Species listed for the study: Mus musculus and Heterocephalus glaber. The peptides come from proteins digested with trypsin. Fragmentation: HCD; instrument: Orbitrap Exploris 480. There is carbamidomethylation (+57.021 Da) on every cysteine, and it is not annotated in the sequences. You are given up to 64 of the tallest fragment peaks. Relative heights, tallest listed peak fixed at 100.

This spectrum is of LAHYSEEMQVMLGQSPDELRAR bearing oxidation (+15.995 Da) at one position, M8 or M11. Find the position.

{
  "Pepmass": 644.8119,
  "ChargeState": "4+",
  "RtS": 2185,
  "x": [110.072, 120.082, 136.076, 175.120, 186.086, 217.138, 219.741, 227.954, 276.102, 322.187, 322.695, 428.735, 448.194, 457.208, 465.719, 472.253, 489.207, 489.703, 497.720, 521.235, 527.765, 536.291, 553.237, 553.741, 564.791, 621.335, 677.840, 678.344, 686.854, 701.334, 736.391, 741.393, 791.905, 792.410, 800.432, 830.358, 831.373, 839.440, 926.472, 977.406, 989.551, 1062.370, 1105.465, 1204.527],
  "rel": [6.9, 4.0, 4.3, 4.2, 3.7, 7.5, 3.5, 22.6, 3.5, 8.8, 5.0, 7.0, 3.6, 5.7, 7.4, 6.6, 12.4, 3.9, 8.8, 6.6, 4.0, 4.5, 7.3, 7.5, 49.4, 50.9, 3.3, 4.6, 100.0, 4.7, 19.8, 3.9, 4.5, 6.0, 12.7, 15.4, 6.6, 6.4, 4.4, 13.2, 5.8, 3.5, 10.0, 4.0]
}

The site is M8, and the peptide is written LAHYSEEM[+15.9949]QVMLGQSPDELRAR. When tested against y12^2 at 686.854, y13^2 at 736.391 and b8 at 977.406, the placement at M8 holds and the placement at M11 does not.

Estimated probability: 0.99
What each peak is: 175.120 y1 | 322.695 y5^2 | 428.735 y7^2 | 472.253 y8^2 | 536.291 y9^2 | 564.791 y10^2 | 621.335 y11^2 | 686.854 y12^2 | 736.391 y13^2 | 322.187 b3 | 701.334 b6 | 830.358 b7 | 977.406 b8 | 489.207 b8^2 | 1105.465 b9 | 553.237 b9^2 | 1204.527 b10 | 741.393 y6-H2O | 839.440 y7-NH3 | 926.472 y8-NH3 | 527.765 y9-NH3^2 | 677.840 y12-H2O^2 | 678.344 y12-NH3^2 | 791.905 y14-NH3^2 | 186.086 GQ internal | 276.102 M[+15.9949]Q internal | 110.072 H immonium | 136.076 Y immonium | 553.741 b9^2 isotope | 792.410 y14-NH3^2 isotope